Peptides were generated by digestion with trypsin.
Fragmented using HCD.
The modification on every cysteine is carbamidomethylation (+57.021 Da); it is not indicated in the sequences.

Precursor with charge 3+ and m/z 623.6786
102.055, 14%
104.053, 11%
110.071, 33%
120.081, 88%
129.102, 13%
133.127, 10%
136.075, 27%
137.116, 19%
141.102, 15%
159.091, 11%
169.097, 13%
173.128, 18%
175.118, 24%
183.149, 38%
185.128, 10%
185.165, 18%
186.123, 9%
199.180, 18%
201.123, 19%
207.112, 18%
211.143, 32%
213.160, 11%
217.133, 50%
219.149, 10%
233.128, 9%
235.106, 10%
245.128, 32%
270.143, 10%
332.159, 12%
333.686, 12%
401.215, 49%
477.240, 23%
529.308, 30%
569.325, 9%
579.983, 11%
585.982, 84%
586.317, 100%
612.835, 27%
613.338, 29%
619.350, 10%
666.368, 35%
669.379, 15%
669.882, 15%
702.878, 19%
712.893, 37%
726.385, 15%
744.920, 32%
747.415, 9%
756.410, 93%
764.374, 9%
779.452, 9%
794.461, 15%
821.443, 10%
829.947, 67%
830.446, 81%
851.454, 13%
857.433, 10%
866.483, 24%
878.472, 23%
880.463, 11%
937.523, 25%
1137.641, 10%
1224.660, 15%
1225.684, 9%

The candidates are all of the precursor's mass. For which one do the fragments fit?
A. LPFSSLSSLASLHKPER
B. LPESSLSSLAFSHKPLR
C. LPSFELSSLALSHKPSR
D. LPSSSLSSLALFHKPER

Option A.

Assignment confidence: 0.99
Labelled peaks:
- y16 3+ isotope, 586.32
- y14 2+, 756.41
- imm F, 120.08
- y16 3+, 585.98
- y15 2+ isotope, 830.45
- y15 2+, 829.95
- internal PF-CO, 217.13
- y3, 401.22
- a2, 183.15
- y13 2+, 712.89
- y5, 666.37
- imm H, 110.07
- b2, 211.14
- internal PF, 245.13
- y4, 529.31
- y11 2+ isotope, 613.34
- y11 2+, 612.84
- y8, 937.52
- y7, 866.48
- y1, 175.12
- y16 2+, 878.47
- internal SL, 201.12
- internal FS-CO, 207.11
- internal SL-CO, 173.13
- y11, 1224.66
- y12 2+ isotope, 669.88
- y12 2+, 669.38
- imm E, 102.06
- internal PFS, 332.16
- y5 2+, 333.69
- y10, 1137.64
- internal LA, 185.13
- internal FS, 235.11
- y10 2+, 569.33
- y14-H2O 2+, 747.42
- y6, 779.45